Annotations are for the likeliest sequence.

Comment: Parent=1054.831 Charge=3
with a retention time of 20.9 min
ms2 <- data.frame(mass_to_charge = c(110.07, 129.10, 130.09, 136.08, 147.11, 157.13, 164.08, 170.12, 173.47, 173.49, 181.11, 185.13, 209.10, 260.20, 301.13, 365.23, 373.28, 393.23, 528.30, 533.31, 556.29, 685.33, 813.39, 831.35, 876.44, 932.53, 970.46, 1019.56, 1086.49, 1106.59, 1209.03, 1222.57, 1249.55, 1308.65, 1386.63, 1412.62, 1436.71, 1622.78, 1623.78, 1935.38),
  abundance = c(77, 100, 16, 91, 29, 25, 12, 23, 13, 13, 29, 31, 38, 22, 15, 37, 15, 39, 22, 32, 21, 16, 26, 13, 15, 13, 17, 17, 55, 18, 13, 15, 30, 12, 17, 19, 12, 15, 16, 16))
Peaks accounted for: imm. H at 110.07, y1-18 at 129.10, y1-17 at 130.09, imm. Y at 136.08, y1 at 147.11, a2 at 157.13, internal-AH-28 at 181.11, b2 at 185.13, internal-AH at 209.10, y2 at 260.20, internal-HY at 301.13, a4 at 365.23, y3 at 373.28, b4 at 393.23, a5 at 528.30, y4 at 533.31, b5 at 556.29, b6 at 685.33, b7 at 813.39, y7 at 932.53, y8 at 1019.56, b10 at 1086.49, y9 at 1106.59, b11 at 1249.55, b12 at 1412.62, y12 at 1436.71, y14 at 1622.78, y14 13C at 1623.78
Peptide call: AIAHYEQSADYYKGEESNSSANK(+86.04)C(+57.02)LLK (high)
Modified residues: hydroxyisobutyrylation on K23 and carbamidomethylation on C24
Intensity explained: 83%
Cleavages seen: 17 of 26
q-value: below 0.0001
Observed mass: 3161.471 Da
Order not shown by the fragments: A1-I2, A3-H4, S8-D10, G14-E15, E16-N18, A21-K23

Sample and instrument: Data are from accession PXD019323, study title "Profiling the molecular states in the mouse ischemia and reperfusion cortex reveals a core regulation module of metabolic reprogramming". Sample source (organism): Mus musculus. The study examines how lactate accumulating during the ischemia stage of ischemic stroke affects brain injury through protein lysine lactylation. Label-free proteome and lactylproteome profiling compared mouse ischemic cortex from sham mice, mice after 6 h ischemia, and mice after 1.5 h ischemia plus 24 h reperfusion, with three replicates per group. Proteins were digested with trypsin. The spectra come from Q Exactive Plus, and fragmentation was by HCD.